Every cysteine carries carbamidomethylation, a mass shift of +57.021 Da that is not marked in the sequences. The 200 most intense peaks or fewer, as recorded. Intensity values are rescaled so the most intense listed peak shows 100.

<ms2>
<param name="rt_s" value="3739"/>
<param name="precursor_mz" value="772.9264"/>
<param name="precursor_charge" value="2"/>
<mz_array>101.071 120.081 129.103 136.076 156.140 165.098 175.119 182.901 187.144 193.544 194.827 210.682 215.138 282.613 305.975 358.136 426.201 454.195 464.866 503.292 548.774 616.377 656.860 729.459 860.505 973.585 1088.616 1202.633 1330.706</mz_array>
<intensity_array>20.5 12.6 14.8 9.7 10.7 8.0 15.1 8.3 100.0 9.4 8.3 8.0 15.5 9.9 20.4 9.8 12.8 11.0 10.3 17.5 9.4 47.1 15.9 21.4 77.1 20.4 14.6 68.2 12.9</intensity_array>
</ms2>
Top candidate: TIQNDIMLLQLSR, 99%
Monoisotopic mass: 1543.8392 Da
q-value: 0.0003
Source protein: Cathepsin G (CTSG, P08311)
Taxon: Homo sapiens
Measured neutral mass: 1543.838 Da
Assignments:
m/z 175.119: y1
m/z 503.292: y4
m/z 616.377: y5
m/z 729.459: y6
m/z 860.505: y7
m/z 973.585: y8
m/z 1088.616: y9
m/z 1202.633: y10
m/z 1330.706: y11
m/z 215.138: b2
m/z 656.860: y11-18^2+
m/z 187.144: a2
m/z 358.136: internal QND
m/z 101.071: imm(Q)

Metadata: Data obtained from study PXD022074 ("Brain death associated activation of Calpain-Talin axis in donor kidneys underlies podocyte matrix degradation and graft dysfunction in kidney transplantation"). The sample was prepared from Homo sapiens. Sample details: run type: fraction series; material: kidney cortex biopsy, pooled; fraction: gel slice 19. Proteins were proteolysed with trypsin. Spectra from Q Exactive HF.